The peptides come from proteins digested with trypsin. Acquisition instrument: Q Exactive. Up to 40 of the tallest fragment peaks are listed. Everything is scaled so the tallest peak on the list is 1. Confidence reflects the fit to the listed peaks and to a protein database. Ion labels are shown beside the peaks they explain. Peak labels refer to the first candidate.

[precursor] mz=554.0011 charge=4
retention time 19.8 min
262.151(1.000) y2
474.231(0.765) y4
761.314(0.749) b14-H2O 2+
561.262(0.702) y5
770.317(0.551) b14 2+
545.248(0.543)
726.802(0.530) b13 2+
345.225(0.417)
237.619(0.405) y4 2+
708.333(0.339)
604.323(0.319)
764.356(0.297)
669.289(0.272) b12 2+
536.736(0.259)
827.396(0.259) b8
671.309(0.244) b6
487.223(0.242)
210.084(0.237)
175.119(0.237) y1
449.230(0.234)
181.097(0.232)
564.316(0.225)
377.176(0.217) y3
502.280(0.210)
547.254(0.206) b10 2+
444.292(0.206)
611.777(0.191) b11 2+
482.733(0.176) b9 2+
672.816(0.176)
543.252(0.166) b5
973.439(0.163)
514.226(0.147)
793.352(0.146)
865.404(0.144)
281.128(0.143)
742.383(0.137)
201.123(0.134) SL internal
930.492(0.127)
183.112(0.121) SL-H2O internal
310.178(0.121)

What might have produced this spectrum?
1) REEGAQVGHEEDDSLSPDSR [confident]